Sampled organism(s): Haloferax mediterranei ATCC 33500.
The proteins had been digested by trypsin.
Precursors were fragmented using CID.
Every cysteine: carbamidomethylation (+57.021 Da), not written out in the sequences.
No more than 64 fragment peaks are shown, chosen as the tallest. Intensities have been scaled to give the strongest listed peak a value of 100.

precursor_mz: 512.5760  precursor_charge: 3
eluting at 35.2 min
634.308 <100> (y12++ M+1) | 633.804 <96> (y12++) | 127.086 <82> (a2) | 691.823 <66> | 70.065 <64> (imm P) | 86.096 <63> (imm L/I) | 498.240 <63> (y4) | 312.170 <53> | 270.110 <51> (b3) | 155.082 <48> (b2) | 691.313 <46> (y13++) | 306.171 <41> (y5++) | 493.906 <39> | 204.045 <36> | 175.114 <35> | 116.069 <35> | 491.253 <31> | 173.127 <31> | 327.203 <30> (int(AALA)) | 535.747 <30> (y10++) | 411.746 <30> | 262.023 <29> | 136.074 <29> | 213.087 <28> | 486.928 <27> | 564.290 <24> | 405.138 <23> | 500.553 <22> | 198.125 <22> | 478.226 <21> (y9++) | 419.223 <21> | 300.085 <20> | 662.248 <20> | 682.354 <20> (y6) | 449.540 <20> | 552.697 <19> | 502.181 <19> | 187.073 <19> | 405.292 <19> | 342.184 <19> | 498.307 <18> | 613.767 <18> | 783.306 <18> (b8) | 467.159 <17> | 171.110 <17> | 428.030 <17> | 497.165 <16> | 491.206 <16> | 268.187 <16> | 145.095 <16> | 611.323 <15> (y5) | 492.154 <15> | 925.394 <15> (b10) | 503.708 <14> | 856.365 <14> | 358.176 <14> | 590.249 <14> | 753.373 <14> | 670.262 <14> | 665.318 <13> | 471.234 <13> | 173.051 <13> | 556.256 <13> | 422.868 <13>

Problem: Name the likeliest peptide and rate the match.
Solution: GPDPVDSDAALADHR
Chance of being right: 0.99

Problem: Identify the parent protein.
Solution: Ca2+-transporting ATPase (BM92_04550, M0J568), residues 210 to 224; number of other genes with the same peptide: 1.